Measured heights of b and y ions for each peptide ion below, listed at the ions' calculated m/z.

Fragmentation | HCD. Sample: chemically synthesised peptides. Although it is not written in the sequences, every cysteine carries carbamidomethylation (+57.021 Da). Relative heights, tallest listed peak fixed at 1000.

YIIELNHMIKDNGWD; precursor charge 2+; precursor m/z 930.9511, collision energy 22
277.155/622 b2
320.124/172 y2
377.146/135 y3
390.239/98 b3
519.281/522 b4
632.365/140 b5
671.814/136 y11²⁺
685.860/151 b11²⁺
734.310/636 y6
736.335/310 y12²⁺
742.882/196 b12²⁺
771.393/172 b13²⁺
792.877/722 y13²⁺
847.394/227 y7
864.432/486 b14²⁺
883.467/255 b7
978.435/229 y8
1014.508/296 b8
1115.494/299 y9
1127.592/1000 b9
1229.537/378 y10
1255.687/241 b10
1342.621/296 y11
1370.714/201 b11
1471.663/174 y12
1584.748/106 y13

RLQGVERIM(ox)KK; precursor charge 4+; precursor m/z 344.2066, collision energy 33
147.113/475 y1
199.629/56 b3²⁺
270.192/1000 b2
275.208/76 y2
346.218/32 y5²⁺
398.251/157 b3
410.739/348 y6²⁺
455.272/267 b4
460.273/115 y7²⁺
488.784/120 y8²⁺

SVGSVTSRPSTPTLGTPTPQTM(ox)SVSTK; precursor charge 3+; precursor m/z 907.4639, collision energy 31
147.113/89 y1
187.108/352 b2
244.129/156 b3
248.160/87 y2
331.161/140 b4
335.193/246 y3
430.230/46 b5
434.261/44 y4
497.747/1000 y9²⁺
521.293/106 y5
530.275/39 b11²⁺
531.277/58 b6
548.271/92 y10²⁺
578.801/39 b12²⁺
596.798/457 y11²⁺
629.325/86 b13²⁺
647.321/147 y12²⁺
668.328/123 y6
685.867/56 b14²⁺
714.378/102 b15²⁺
764.902/64 b16²⁺
769.376/192 y7
774.410/352 b8
958.495/55 b10
994.487/833 y9
1059.543/403 b11
1095.535/183 y10
1095.557/183 y21²⁺
1100.549/40 b22²⁺
1146.081/90 y22²⁺
1192.588/920 y11
1193.600/502 b24²⁺
1195.615/66 y23²⁺
1257.643/202 b13
1267.642/131 y25²⁺
1293.635/57 y12
1350.657/155 y13
1370.727/123 b14
1427.749/113 b15
1528.797/343 b16
1726.897/31 b18

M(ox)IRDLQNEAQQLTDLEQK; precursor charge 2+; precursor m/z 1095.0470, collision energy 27
147.113/114 y1
275.171/568 y2
404.214/303 y3
417.228/106 b3
517.298/1000 y4
532.255/230 b4
632.325/288 y5
645.339/141 b5
672.322/193 b11²⁺
728.864/228 b12²⁺
733.373/519 y6
773.397/198 b6
779.388/114 b13²⁺
836.902/222 b14²⁺
846.457/287 y7
887.440/108 b7
893.444/147 b15²⁺
957.965/78 b16²⁺
964.987/159 y16²⁺
974.515/208 y8
1016.483/276 b8
1021.994/116 b17²⁺
1087.520/467 b9
1102.574/177 y9
1173.611/135 y10
1215.579/345 b10
1343.637/397 b11
1416.697/138 y12
1456.721/489 b12
1557.769/216 b13
1657.839/194 y14
1672.796/659 b14
1785.880/213 b15
1914.923/552 b16

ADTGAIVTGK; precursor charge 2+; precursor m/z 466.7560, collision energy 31
147.113/165 y1
187.071/597 b2
204.134/260 y2
288.119/100 b3
305.182/580 y3
345.140/45 b4
373.724/207 y8²⁺
404.250/601 y4
416.178/87 b5
517.334/519 y5
529.262/35 b6
588.372/473 y6
645.393/1000 y7
746.441/825 y8
861.468/172 y9

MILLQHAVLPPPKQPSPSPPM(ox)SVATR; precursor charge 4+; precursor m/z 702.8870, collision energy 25
175.119/11 y1
245.132/132 b2
276.167/9 y2
347.204/26 y3
358.216/33 b3
368.712/6 b6²⁺
389.200/34 y7²⁺
404.231/42 b7²⁺
437.726/1000 y8²⁺
446.272/5 y4
453.765/96 b8²⁺
471.300/13 b4
510.307/92 b9²⁺
529.769/132 y10²⁺
533.304/31 y5
558.834/65 b10²⁺
564.963/23 y16³⁺
584.339/7 b16³⁺
597.314/305 y17³⁺
599.359/8 b5
607.360/13 b11²⁺
621.811/37 y12²⁺
635.008/21 y18³⁺
645.701/9 b18³⁺
678.052/7 b19³⁺
680.340/32 y6
685.840/10 y13²⁺
710.403/10 b20³⁺
736.417/16 b6
737.397/8 y21³⁺
777.392/236 y7
780.083/14 y22³⁺
783.963/35 b14²⁺
798.414/66 y15²⁺
807.455/54 b7
817.777/21 y23³⁺
846.941/145 y16²⁺
855.472/224 y24³⁺
874.445/118 y8
876.005/86 b16²⁺
893.167/37 y25³⁺
895.467/529 y17²⁺
906.523/229 b8
952.009/54 y18²⁺
961.477/24 y9
968.048/286 b18²⁺
1001.543/15 y19²⁺
1019.607/355 b9
1058.530/65 y10
1116.660/10 b10
1242.615/27 y12

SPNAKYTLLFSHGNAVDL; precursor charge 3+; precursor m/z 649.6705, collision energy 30
132.102/645 y1
185.092/114 b2
247.129/1000 y2
299.135/85 b3
346.197/16 y3
370.172/237 b4
381.693/16 b7²⁺
438.235/30 b8²⁺
494.777/20 b9²⁺
498.267/111 b5
661.330/105 b6
680.356/50 b12²⁺
708.867/93 b13²⁺
762.378/78 b7
765.889/476 b14²⁺
801.407/988 b15²⁺
812.390/32 y8
850.941/283 b16²⁺
875.462/133 b8
908.455/452 b17²⁺
959.458/29 y9
988.546/91 b9
1135.615/67 b10
1222.647/51 b11

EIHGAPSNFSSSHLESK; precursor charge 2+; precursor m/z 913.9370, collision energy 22
234.145/79 y2
363.187/121 y3
380.193/390 b3
437.214/124 b4
476.271/92 y4
508.251/1000 b5
613.330/46 y5
676.305/56 b13²⁺
724.344/55 y14²⁺
792.874/994 y15²⁺
797.368/221 b15²⁺
840.884/95 b16²⁺
849.416/109 y16²⁺
874.427/46 y8
953.448/56 b9
1021.495/41 y9
1319.623/847 y12
1351.603/40 b13
1390.660/99 y13
1447.681/250 y14
1464.687/60 b14
1593.729/53 b15

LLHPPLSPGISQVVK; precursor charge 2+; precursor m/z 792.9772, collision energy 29
147.113/55 y1
246.181/56 y2
364.234/1000 b3
461.287/17 b4
513.311/16 b10²⁺
560.340/38 y5
611.364/791 y12²⁺
620.856/37 b12²⁺
670.390/49 b13²⁺
679.893/398 y13²⁺
719.924/11 b14²⁺
758.456/47 b7
827.499/121 y8
912.530/12 b9
914.531/50 y9
1025.614/17 b10
1027.615/14 y10
1124.667/157 y11
1221.720/969 y12
1240.705/18 b12
1339.773/11 b13

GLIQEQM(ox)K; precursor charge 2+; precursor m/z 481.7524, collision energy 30
147.113/1000 y1
171.113/594 b2
294.148/126 y2
396.700/483 y6²⁺
551.249/430 y4
679.308/648 y5
792.392/537 y6

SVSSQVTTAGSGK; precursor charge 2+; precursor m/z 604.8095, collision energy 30
147.113/54 y1
187.108/611 b2
204.134/59 y2
274.140/154 b3
291.166/60 y3
311.164/19 y7²⁺
348.188/180 y4
419.225/146 y5
424.727/64 y9²⁺
468.243/26 y10²⁺
489.230/48 b5
511.759/36 y11²⁺
520.273/214 y6
588.299/55 b6
621.320/805 y7
720.389/574 y8
848.447/242 y9
918.453/20 b10
935.479/292 y10
1005.485/77 b11
1022.511/1000 y11

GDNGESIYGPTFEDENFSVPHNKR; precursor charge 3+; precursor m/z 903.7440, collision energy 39
173.056/40 b2
175.119/205 y1
287.099/48 b3
303.214/76 y2
326.188/25 y5²⁺
344.120/41 b4
417.257/98 y3
554.316/82 y4
651.369/1000 y5
750.437/96 y6
837.469/206 y7
984.537/114 y8
1098.580/88 y9
1227.623/95 y10
1342.650/102 y11
1471.692/54 y12
1618.761/34 y13

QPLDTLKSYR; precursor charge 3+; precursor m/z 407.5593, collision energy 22
175.119/14 y1
213.111/3 y3²⁺
277.158/76 y4²⁺
333.700/49 y5²⁺
338.182/21 y2
384.224/375 y6²⁺
398.732/13 b7²⁺
425.214/189 y3
441.738/1000 y7²⁺
498.280/670 y8²⁺
523.779/4 b9²⁺
546.806/67 y9²⁺
553.309/105 y4
666.393/15 y5
767.441/9 y6
882.468/7 y7